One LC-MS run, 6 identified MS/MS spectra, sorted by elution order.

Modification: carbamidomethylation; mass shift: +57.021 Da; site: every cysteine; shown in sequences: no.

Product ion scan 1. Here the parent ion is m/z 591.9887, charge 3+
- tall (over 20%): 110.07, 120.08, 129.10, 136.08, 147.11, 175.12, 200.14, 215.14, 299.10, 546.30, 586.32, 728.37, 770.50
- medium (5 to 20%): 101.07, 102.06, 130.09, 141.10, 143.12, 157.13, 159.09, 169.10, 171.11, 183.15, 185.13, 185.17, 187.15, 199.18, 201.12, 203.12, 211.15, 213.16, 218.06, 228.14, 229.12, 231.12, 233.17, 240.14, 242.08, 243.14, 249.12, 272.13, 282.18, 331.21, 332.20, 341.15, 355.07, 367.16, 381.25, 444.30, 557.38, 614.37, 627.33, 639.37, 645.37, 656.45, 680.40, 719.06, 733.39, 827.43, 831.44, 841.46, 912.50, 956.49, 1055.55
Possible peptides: {"APIVIADPTYFPENVK": 0.90}
Matched intensity: 36%
Matched peaks:
147.11,y1+ +K
586.32,y5+
733.39,y6+ +F
169.10,b2+ +AP
282.18,b3+ +I
381.25,b4+ +V
680.40,b7+ +IAD
129.10,y1-H2O+
130.09,y1-NH3+
141.10,a2+
341.15,int(PEN)
102.06,imm. E
120.08,imm. F
136.08,imm. Y

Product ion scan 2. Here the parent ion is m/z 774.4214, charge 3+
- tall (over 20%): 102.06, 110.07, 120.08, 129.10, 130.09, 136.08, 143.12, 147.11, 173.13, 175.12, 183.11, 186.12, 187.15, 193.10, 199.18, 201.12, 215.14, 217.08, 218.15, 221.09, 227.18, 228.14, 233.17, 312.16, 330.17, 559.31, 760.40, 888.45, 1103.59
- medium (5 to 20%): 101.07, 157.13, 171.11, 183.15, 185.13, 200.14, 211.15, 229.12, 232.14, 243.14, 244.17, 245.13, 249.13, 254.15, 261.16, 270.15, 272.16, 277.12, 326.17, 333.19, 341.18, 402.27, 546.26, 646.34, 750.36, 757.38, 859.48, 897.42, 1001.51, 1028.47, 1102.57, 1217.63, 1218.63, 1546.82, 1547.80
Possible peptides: {"ISEIFGKPLSFTLNQDEAIAK": 0.99}
Matched intensity: 43%
Matched peaks:
147.11,y1+ +K
218.15,y2+ +A
402.27,y4+ +AI
646.34,y6+ +DE
888.45,y8+ +NQ
1102.57,y10+ +TL
1546.82,y14+
201.12,b2+ +IS
330.17,b3+ +E
129.10,y1-H2O+
130.09,y1-NH3+
200.14,y2-H2O+
757.38,y7-NH3+
183.11,b2-H2O+
312.16,b3-H2O+
173.13,a2+
333.19,int(FGK)
101.07,imm. Q
102.06,imm. E
120.08,imm. F

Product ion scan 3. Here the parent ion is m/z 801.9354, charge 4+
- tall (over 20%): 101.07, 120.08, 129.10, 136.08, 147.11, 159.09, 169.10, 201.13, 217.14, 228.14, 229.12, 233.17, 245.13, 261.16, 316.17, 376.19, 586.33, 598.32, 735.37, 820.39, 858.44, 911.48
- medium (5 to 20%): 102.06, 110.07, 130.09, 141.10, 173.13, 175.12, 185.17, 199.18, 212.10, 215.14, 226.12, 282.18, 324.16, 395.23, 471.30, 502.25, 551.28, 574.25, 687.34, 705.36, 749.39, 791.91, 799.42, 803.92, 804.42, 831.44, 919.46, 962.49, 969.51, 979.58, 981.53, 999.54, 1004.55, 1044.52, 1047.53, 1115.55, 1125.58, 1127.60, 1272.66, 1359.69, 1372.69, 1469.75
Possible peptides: {"KLVGNPQLEFVASPALAPPEVQVDADLMQK": 0.90}
Matched intensity: 32%
Matched peaks:
147.11,y1+ +K
705.36,y6+
820.39,y7+ +D
919.46,y8+ +V
1047.53,y9+ +Q
1372.69,y12+ +PEV
1469.75,y13+ +P
735.37,y13++
911.48,y17++
129.10,y1-H2O+
130.09,y1-NH3+
282.18,int(PAL)
324.16,int(PPE)
376.19,int(EFV)
551.28,int(PPEVQ)
101.07,imm. Q
102.06,imm. E
120.08,imm. F

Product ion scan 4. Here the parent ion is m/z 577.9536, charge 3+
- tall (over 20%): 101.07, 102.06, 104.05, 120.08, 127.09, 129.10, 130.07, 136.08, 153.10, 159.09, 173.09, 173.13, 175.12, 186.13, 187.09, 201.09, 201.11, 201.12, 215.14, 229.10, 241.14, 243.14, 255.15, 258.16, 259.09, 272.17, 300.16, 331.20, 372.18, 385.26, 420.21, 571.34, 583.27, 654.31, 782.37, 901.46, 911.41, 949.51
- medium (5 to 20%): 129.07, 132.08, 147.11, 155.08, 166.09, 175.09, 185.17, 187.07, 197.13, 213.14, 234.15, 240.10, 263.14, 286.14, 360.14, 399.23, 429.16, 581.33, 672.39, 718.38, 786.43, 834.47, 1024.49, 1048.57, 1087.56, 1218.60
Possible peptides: {"WVPMMSVDNTWLPR": 0.99}
Matched intensity: 24%
Matched peaks:
175.12,y1+ +R
272.17,y2+ +P
385.26,y3+ +L
571.34,y4+ +W
672.39,y5+ +T
786.43,y6+ +N
901.46,y7+ +D
1087.56,y9+ +SV
1218.60,y10+ +M
255.15,y2-NH3+
258.16,a2+
360.14,int(PMM)
104.05,imm. M
159.09,imm. W
Probably mixed in: AELEEIVDFLKDPSK [z=3] - y1+ 147.11, b2+ 201.09, y2+ 234.15, y3+ 331.20, y7+ 834.47, y8+ 949.51, y9+ 1048.57

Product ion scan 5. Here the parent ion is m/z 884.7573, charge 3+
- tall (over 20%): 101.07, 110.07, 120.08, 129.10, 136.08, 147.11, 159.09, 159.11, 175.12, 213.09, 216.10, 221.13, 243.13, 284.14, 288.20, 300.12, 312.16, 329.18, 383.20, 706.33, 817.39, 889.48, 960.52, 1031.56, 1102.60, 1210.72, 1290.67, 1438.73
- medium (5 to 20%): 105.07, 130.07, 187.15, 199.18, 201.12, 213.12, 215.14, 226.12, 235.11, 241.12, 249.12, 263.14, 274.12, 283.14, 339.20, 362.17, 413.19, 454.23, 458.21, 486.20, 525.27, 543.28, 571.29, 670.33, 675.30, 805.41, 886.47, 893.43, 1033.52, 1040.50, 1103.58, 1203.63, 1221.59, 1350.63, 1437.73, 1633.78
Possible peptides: {"SVPDSWIAYPWESTDIVYHQMK": 0.90}
Matched intensity: 35%
Matched peaks:
147.11,y1+ +K
543.28,y4+ +HQM
706.33,y5+ +Y
805.41,y6+ +V
1033.52,y8+ +DI
1221.59,y10+ +ST
1350.63,y11+ +E
1633.78,y13+ +PW
817.39,y13++
129.10,y1-H2O+
159.11,a2+
300.12,int(PDS)
312.16,int(VPD)
413.19,int(PWE)
486.20,int(PDSW)
670.33,int(PDSWIA)
101.07,imm. Q
110.07,imm. H
136.08,imm. Y
159.09,imm. W

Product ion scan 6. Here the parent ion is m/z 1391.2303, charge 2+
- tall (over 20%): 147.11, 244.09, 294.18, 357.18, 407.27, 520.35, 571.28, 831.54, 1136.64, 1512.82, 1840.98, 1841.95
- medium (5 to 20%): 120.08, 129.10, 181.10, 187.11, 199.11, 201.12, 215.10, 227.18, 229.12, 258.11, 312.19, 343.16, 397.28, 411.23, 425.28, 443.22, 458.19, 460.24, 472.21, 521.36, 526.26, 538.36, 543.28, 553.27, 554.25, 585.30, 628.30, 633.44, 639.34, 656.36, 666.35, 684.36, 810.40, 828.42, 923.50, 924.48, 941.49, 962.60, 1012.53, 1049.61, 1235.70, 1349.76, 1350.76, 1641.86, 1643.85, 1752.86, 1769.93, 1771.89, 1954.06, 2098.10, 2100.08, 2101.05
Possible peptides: {"IDVDQLGSLAQEYNVSSMPTLILFK": 0.99}
Matched intensity: 81%
Matched peaks:
147.11,y1+ +K
294.18,y2+ +F
407.27,y3+ +L
520.35,y4+ +I
633.44,y5+ +L
831.54,y7+ +PT
1049.61,y9+ +SM
1136.64,y10+ +S
1349.76,y12+ +NV
1512.82,y13+ +Y
1641.86,y14+ +E
1769.93,y15+ +Q
1840.98,y16+ +A
1954.06,y17+ +L
2098.10,y19+ +GS
229.12,b2+ +ID
443.22,b4+ +VD
571.28,b5+ +Q
684.36,b6+ +L
828.42,b8+ +GS
941.49,b9+ +L
1012.53,b10+ +A
129.10,y1-H2O+
553.27,b5-H2O+
554.25,b5-NH3+
666.35,b6-H2O+
810.40,b8-H2O+
923.50,b9-H2O+
924.48,b9-NH3+
201.12,a2+
543.28,a5+
181.10,int(PT-H2O)
187.11,int(VS)
199.11,int(PT)
215.10,int(DV)
227.18,int(LI)
244.09,int(DQ)
258.11,int(QE)
312.19,int(PTL)
343.16,int(VDQ)
357.18,int(DQL)
425.28,int(PTLI)
458.19,int(DVDQ)
538.36,int(PTLIL)
120.08,imm. F
1350.76,y12+ M+1

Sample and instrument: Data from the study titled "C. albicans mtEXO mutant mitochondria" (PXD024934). This one is from Candida albicans. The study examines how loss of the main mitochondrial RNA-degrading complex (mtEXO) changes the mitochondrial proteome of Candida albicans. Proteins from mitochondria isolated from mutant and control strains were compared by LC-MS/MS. Sample conditions: material: isolated mitochondria; extract: FASP trypsin digest. Protease for the digest: trypsin. Spectra were acquired by HCD fragmentation; the instrument was LTQ Orbitrap Elite.